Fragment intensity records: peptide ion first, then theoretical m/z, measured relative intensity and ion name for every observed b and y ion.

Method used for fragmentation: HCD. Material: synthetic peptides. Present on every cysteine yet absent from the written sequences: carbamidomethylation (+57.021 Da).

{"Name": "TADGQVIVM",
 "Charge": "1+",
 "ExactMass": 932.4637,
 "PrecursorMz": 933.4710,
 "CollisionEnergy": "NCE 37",
 "ions": [[288.119,1.00,"b_3"],[173.092,0.91,"b_2"],[473.199,0.86,"b_5"],[572.267,0.64,"b_6"],[345.140,0.36,"b_4"],[249.127,0.16,"y_2"],[150.058,0.05,"y_1"]]}

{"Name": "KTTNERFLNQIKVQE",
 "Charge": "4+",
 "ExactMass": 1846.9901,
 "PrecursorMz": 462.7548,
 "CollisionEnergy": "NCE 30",
 "ions": [[148.060,1.00,"y_1"],[616.823,0.21,"b_10++"],[552.793,0.18,"b_9++"],[503.282,0.15,"y_4"],[495.772,0.13,"b_8++"],[439.230,0.12,"b_7++"],[673.365,0.10,"b_11++"],[524.967,0.06,"b_13+++"],[616.366,0.05,"y_5"],[365.696,0.04,"b_6++"],[276.119,0.03,"y_2"],[737.412,0.02,"b_12++"],[375.187,0.02,"y_3"],[230.150,0.02,"b_2"],[223.124,0.01,"b_4++"]]}

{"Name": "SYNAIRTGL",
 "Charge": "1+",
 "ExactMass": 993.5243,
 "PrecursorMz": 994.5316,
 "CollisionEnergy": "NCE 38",
 "ions": [[365.146,1.00,"b_3"],[436.183,0.95,"b_4"],[251.103,0.46,"b_2"],[705.368,0.20,"b_6"],[446.272,0.17,"y_4"],[559.356,0.10,"y_5"],[290.171,0.09,"y_3"]]}